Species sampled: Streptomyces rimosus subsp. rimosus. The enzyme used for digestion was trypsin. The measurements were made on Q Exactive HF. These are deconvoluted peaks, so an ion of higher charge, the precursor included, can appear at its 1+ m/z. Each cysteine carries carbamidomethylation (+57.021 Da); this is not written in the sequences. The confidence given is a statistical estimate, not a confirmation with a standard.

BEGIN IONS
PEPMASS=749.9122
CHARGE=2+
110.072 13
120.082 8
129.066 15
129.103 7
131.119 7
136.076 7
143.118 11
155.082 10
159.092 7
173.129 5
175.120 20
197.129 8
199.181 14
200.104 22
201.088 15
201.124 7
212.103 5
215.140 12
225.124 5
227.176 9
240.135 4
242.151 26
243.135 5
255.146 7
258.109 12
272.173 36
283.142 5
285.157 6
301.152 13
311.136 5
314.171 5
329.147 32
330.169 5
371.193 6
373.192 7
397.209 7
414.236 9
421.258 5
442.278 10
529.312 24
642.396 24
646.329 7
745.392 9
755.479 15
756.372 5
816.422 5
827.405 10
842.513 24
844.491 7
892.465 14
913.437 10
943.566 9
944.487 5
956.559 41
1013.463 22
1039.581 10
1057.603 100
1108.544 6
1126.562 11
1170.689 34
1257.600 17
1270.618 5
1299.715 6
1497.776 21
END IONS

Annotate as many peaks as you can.
mz,ion
175.120,y1 +R
272.173,y2 +P
442.278,y4 +GI
529.312,y5 +S
642.396,y6 +L
755.479,y7 +L
842.513,y8 +S
956.559,y9 +N
1057.603,y10 +T
1170.689,y11 +I
129.066,b2 +AG
200.104,b3 +A
329.147,b4 +E
255.146,y2-NH3
311.136,b4-H2O
301.152,a4
173.129,int SL-CO
197.129,int IT-H2O
199.181,int LL-CO
201.088,int AE
201.124,int SL
215.140,int IT
225.124,int EI-H2O
227.176,int LL
243.135,int EI
258.109,int GAE
314.171,int AEI
371.193,int GAEI

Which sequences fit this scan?
AGAEITNSLLSGIPR
Confidence: secure, 99%

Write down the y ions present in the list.
y1, y2, y4, y5, y6, y7, y8, y9, y10 and y11.

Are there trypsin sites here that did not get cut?
The peptide contains none.

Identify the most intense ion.
That's y10 at m/z 1057.603, in other words the last 10 residues (TNSLLSGIPR), charge 1+.